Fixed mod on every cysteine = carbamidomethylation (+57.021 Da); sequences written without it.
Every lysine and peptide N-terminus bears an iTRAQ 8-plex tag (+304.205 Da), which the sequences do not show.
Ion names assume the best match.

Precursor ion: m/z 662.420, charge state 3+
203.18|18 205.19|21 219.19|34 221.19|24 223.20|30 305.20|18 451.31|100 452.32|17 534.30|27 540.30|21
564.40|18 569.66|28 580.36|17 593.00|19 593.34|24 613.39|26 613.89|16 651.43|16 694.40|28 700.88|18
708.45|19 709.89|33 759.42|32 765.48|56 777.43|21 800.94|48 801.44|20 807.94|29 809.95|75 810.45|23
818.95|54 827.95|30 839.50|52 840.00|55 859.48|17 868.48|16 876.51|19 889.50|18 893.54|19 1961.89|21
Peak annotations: no ion series assigned
Candidate: no confident match
Neutral mass: 1984.238 Da

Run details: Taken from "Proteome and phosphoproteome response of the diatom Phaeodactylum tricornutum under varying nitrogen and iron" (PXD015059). The analysed material came from Phaeodactylum tricornutum. Which instrument? LTQ Orbitrap Velos. The fragment scans are low resolution (about ±0.5 m/z).